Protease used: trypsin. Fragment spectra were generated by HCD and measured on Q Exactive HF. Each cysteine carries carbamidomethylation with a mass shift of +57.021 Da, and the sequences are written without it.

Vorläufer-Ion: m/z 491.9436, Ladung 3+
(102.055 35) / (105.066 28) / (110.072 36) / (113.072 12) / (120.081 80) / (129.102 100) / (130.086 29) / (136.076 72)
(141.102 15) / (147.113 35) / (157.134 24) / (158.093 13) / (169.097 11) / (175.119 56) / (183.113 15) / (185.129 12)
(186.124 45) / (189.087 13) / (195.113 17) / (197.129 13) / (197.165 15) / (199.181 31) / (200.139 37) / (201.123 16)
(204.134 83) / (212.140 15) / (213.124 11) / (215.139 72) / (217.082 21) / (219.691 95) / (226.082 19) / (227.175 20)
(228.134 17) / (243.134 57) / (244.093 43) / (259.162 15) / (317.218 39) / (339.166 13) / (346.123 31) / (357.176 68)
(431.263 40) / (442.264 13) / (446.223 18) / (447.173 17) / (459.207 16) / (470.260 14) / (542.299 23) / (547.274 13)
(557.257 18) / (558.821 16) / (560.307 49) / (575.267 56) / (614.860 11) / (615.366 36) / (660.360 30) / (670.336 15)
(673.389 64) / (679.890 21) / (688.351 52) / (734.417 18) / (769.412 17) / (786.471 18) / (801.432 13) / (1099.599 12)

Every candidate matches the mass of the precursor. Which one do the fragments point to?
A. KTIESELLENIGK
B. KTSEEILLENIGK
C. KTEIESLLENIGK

B: KTSEEILLENIGK. Matched fragment ions of the b and y series: 9 for A, 11 for B and 9 for C.

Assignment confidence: very strong
Interpreted peaks:
102.055	Imm-E
129.102	y1-H2O
130.086	y1-NH3
147.113	y1
186.124	y2-H2O
204.134	y2
212.140	b2-H2O
213.124	b2-NH3
317.218	y3
339.166	internal LEN-H2O
346.123	internal SEE
357.176	internal LEN
431.263	y4
446.223	b4
447.173	internal TSEE
459.207	internal SEEI
470.260	internal LLEN
542.299	y5-H2O
547.274	a5
557.257	b5-H2O
560.307	y5
575.267	b5
660.360	a6
670.336	b6-H2O
673.389	y6
688.351	b6
786.471	y7
801.432	b7